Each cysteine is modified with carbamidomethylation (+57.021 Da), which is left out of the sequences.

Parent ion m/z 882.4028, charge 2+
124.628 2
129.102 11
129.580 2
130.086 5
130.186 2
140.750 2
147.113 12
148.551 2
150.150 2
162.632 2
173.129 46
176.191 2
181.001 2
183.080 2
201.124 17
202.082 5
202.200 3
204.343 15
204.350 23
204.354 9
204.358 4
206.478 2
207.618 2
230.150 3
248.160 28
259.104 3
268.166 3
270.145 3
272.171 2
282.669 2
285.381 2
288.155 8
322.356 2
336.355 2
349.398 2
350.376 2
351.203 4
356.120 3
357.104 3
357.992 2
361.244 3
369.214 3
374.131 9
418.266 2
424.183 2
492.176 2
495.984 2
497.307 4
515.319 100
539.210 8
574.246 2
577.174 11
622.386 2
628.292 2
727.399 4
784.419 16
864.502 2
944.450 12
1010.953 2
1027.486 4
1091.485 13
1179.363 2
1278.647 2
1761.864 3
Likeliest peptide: SISNGDVM[Oxidation]CGPDPGLTK
Conf.: 99%
Monoisotopic mass: 1762.7866 Da
Precursor error: +2.5 ppm
Share of listed intensity explained: 68%
Cleavages seen: 12 of 16
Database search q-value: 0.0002
Observed mass: 1762.791 Da
Stretches of unproven order: S1-I2, N4-D6, P11-D12
Annotated peaks:
ion	m/z
y(1)	147.11
y(2)	248.16
y(3)	361.24
y(4)	418.27
y(5)	515.32
y(7)	727.40
y(8)	784.42
y(9)	944.45
y(10)	1091.49
b(2)	201.12
b(3)	288.16
b(6)	574.25
y(1)-18	129.10
y(1)-17	130.09
y(2)-18	230.15
y(5)-18	497.31
y(10)-64	1027.49
b(3)-18	270.15
a(2)	173.13
internal SN	202.08
internal SNG	259.10
internal PGL	268.17
internal PGLT	369.21
internal SNGD	374.13

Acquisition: Digestion protease: trypsin. Instrument: Q Exactive.